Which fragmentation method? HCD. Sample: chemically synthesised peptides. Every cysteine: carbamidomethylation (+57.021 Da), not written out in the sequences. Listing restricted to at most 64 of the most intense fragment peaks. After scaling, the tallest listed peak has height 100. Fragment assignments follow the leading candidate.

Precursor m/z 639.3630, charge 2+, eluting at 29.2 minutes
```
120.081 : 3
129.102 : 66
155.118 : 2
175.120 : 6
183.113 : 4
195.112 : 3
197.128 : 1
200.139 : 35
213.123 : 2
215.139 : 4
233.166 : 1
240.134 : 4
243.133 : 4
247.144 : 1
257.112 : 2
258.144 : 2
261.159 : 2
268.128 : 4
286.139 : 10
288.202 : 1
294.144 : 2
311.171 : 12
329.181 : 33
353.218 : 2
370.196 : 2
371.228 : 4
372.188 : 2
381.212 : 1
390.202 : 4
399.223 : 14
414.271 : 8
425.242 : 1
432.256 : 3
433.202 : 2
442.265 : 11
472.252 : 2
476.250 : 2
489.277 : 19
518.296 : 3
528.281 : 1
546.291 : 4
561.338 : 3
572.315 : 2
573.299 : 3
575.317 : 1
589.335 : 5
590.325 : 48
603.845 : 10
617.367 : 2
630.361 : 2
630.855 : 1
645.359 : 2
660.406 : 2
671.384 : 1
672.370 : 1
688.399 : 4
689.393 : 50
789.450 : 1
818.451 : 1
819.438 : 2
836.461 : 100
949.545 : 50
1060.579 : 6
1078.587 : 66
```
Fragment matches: imm F (120.081), y1 (175.120), b2-NH3 (183.113), b2 (200.139), int. EI-CO (215.139), int. IF-CO (233.166), int. KE-H2O (240.134), int. EI (243.133), int. FV (247.144), int. KE (258.144), int. IF (261.159), y2 (288.202), b3-H2O (311.171), b3 (329.181), int. KEI-H2O (353.218), int. KEI (371.228), int. EIF-H2O (372.188), int. EIF (390.202), a4 (414.271), b4-NH3 (425.242), y4 (432.256), b4 (442.265), y5-NH3 (472.252), y5 (489.277), int. KEIF (518.296), a5 (561.338), y6-NH3 (573.299), b5 (589.335), y6 (590.325), y11++ (603.845), prec-H2O++ (630.361), prec-NH3++ (630.855), a6 (660.406), y7-NH3 (672.370), b6 (688.399), y7 (689.393), b7 (789.450), y8-H2O (818.451), y8-NH3 (819.438), y8 (836.461), y9 (949.545), y10-H2O (1060.579), y10 (1078.587)
Best hit: AKEIFVTGGSLR (secure)
Modified residues: none
Chemical formula: C57H96N16O17
Monoisotopic mass: 1276.7139 Da
Error: -1.9 ppm
Intensity explained: 81%
Cleavages seen: 10 of 11
Measured neutral mass: 1276.711 Da
Order not fixed by the main ion series: G9-S10